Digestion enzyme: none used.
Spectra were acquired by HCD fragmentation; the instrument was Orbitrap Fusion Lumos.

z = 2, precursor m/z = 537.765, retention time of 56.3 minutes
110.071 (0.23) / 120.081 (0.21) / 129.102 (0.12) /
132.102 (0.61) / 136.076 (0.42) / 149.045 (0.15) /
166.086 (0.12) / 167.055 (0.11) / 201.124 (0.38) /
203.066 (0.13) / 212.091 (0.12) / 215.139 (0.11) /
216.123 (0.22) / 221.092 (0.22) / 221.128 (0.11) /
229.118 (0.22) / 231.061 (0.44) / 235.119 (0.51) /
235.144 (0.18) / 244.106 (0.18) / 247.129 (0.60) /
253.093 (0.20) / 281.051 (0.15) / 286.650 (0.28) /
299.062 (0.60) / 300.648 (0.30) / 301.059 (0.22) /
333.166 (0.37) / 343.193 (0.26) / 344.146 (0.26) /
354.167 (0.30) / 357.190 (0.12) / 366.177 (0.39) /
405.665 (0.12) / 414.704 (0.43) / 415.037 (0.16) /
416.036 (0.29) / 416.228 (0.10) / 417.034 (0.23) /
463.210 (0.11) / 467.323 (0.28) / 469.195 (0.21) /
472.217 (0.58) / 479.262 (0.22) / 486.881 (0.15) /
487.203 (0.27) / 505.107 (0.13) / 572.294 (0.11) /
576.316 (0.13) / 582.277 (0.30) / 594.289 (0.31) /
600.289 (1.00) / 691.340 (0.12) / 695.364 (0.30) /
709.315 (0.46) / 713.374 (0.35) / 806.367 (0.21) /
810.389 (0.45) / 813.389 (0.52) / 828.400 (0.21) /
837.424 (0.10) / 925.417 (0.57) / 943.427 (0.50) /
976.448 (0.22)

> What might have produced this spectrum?
HPHDIIDDI
ID confidence: 99%

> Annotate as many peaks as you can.
b5 at 600.289; y1 at 132.102; y2 at 247.129; b8^2 at 472.217; b8-18 at 925.417; b2 at 235.119; b8 at 943.427; b7-18 at 810.389; DD internal at 231.061; b7^2 at 414.704; HDI internal at 366.177; b6 at 713.374; b3-18 at 354.167; b5-18 at 582.277; b5^2 at 300.648; b6-18 at 695.364; b4 at 487.203; y3-18 at 344.146; immonium H at 110.071; y2-18 at 229.118; HDII internal at 479.262; b7 at 828.400; b4-18 at 469.195; HD internal at 253.093; b4^2 at 244.106; DD-28 internal at 203.066; PHDII internal at 576.316; PHDIID internal at 691.340; b6^2 at 357.190; b8-18^2 at 463.210; a5 at 572.294

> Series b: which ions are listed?
b2, b4, b5, b6, b7 and b8.

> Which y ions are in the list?
y1 and y2.

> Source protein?
Large ribosomal subunit protein uL11 (RPL12, P30050), residues 147 to 155.